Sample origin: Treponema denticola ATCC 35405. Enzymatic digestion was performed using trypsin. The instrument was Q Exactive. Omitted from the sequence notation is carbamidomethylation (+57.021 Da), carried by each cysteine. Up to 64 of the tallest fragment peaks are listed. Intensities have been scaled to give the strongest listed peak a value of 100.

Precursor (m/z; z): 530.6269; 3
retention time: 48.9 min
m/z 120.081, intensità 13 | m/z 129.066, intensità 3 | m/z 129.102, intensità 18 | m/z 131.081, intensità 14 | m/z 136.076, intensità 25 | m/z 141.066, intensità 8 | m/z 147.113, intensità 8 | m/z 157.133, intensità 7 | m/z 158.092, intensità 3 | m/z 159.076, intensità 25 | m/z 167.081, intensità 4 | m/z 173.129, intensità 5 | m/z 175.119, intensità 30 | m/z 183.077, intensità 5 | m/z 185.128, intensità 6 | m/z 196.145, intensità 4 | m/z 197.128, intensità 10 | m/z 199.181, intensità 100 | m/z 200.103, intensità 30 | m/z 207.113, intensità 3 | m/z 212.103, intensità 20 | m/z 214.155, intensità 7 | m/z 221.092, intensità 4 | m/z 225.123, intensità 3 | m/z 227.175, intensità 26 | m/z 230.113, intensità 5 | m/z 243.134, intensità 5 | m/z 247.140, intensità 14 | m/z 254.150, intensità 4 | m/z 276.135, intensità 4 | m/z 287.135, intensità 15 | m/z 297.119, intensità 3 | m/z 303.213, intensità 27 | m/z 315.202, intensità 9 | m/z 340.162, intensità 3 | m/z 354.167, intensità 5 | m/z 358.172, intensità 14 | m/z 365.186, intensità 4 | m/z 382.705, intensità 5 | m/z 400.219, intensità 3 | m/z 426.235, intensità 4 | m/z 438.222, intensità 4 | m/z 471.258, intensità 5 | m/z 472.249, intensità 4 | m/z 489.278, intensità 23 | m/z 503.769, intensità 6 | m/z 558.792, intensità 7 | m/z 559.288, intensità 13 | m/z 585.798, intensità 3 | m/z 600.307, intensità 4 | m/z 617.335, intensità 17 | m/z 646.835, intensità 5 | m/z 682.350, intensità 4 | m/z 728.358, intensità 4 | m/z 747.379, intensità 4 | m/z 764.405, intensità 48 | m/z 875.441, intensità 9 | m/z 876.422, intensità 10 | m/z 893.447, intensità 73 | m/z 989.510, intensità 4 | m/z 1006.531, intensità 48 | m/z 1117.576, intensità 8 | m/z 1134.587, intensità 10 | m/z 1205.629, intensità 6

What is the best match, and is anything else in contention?
LIASAQIEFQGEKR (prob. 0.99)

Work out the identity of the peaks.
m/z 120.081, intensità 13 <immonium F> | m/z 129.066, intensità 3 <?> | m/z 129.102, intensità 18 <?> | m/z 131.081, intensità 14 <int. AS-28> | m/z 136.076, intensità 25 <?> | m/z 141.066, intensità 8 <int. AS-18> | m/z 147.113, intensità 8 <?> | m/z 157.133, intensità 7 <int. IA-28> | m/z 158.092, intensità 3 <y1-17> | m/z 159.076, intensità 25 <int. AS> | m/z 167.081, intensità 4 <?> | m/z 173.129, intensità 5 <?> | m/z 175.119, intensità 30 <y1> | m/z 183.077, intensità 5 <?> | m/z 185.128, intensità 6 <int. IA> | m/z 196.145, intensità 4 <?> | m/z 197.128, intensità 10 <?> | m/z 199.181, intensità 100 <a2> | m/z 200.103, intensità 30 <int. AQ> | m/z 207.113, intensità 3 <?> | m/z 212.103, intensità 20 <int. ASA-18> | m/z 214.155, intensità 7 <?> | m/z 221.092, intensità 4 <?> | m/z 225.123, intensità 3 <int. IE-18> | m/z 227.175, intensità 26 <b2> | m/z 230.113, intensità 5 <int. ASA> | m/z 243.134, intensità 5 <int. IE> | m/z 247.140, intensità 14 <?> | m/z 254.150, intensità 4 <?> | m/z 276.135, intensità 4 <int. FQ> | m/z 287.135, intensità 15 <int. SAQ> | m/z 297.119, intensità 3 <?> | m/z 303.213, intensità 27 <y2> | m/z 315.202, intensità 9 <?> | m/z 340.162, intensità 3 <?> | m/z 354.167, intensità 5 <?> | m/z 358.172, intensità 14 <int. ASAQ> | m/z 365.186, intensità 4 <?> | m/z 382.705, intensità 5 <y6(2+)> | m/z 400.219, intensità 3 <int. SAQI> | m/z 426.235, intensità 4 <?> | m/z 438.222, intensità 4 <y7-18(2+)> | m/z 471.258, intensità 5 <?> | m/z 472.249, intensità 4 <y4-17> | m/z 489.278, intensità 23 <y4> | m/z 503.769, intensità 6 <y8(2+)> | m/z 558.792, intensità 7 <y9-18(2+)> | m/z 559.288, intensità 13 <y9-17(2+)> | m/z 585.798, intensità 3 <?> | m/z 600.307, intensità 4 <y5-17> | m/z 617.335, intensità 17 <y5> | m/z 646.835, intensità 5 <y11(2+)> | m/z 682.350, intensità 4 <y12(2+)> | m/z 728.358, intensità 4 <?> | m/z 747.379, intensità 4 <y6-17> | m/z 764.405, intensità 48 <y6> | m/z 875.441, intensità 9 <y7-18> | m/z 876.422, intensità 10 <y7-17> | m/z 893.447, intensità 73 <y7> | m/z 989.510, intensità 4 <y8-17> | m/z 1006.531, intensità 48 <y8> | m/z 1117.576, intensità 8 <?> | m/z 1134.587, intensità 10 <y9> | m/z 1205.629, intensità 6 <y10>